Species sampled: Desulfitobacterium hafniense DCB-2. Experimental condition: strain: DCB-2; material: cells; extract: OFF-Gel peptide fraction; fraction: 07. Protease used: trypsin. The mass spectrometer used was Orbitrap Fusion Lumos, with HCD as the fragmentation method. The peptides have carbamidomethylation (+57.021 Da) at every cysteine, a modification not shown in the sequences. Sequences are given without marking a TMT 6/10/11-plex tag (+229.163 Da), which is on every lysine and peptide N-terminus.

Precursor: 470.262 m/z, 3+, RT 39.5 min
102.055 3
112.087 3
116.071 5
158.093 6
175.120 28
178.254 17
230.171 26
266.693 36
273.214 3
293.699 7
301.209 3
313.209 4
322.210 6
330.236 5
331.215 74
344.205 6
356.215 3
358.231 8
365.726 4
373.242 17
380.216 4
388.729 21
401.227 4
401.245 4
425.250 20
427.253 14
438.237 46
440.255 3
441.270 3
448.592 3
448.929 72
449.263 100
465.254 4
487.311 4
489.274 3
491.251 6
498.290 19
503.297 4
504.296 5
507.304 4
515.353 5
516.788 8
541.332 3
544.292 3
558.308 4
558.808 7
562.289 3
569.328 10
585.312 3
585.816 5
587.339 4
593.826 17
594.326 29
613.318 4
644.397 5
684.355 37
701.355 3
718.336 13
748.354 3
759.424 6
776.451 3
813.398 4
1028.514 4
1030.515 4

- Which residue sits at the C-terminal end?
  That is arginine (R).

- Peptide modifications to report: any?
  Affirmative: oxidation on M1 and deamidation on N5.

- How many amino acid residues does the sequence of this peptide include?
  A total of 8 residues.

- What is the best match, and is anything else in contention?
  1. M(+15.99)NAAN(+0.98)EKR - very high, 99%

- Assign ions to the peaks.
  175.12: y1 +R
266.69: y2++ +K
331.22: y3++ +E
776.45: y4 +N(+0.98)
388.73: y4++
516.79: y7++ +NAA
491.25: b2 +M(+15.99)N
562.29: b3 +A
748.35: b5 +AN(+0.98)
158.09: y1-NH3
515.35: y2-NH3
644.40: y3-NH3
322.21: y3-H2O++
759.42: y4-NH3
380.22: y4-NH3++
427.25: b2-CH4SO
498.29: b3-CH4SO
569.33: b4-CH4SO
684.36: b5-CH4SO
813.40: b6-CH4SO
448.93: prec-CH4SO+++
102.06: immonium E
112.09: immonium R-NH3
230.17: tag ion
449.26: prec-CH4SO+++ M+1

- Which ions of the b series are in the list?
  b2, b3 and b5.

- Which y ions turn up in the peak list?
  y1, y2, y3, y4 and y7.

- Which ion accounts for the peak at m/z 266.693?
  Identity of m/z 266.693: y2++ - the last 2 residues (KR), charge 2+.